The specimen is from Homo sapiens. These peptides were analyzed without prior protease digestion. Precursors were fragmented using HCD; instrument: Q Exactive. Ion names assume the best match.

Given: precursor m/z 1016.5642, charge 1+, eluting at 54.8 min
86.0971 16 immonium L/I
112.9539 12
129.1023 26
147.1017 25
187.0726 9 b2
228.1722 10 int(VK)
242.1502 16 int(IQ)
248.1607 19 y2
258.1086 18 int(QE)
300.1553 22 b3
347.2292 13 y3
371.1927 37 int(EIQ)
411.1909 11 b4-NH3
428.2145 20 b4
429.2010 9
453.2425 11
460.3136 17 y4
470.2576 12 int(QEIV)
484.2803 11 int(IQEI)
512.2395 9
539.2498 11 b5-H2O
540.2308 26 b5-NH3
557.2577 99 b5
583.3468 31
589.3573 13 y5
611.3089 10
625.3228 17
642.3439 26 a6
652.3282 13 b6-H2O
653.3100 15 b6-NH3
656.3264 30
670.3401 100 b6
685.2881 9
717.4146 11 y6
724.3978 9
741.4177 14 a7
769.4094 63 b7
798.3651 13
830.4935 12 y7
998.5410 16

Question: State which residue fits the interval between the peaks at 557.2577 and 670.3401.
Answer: The spacing comes out at 113.0824. That corresponds to leucine or isoleucine (L/I), residue mass 113.0841.

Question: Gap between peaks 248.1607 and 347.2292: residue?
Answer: Measured gap 99.0685 versus residue mass 99.0684: a match to valine (V).

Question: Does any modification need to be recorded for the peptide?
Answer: No modifications to list.

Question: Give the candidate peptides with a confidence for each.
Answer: GEIQEIVKT
Assignment confidence: almost certain

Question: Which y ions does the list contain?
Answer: y2, y3, y4, y5, y6 and y7.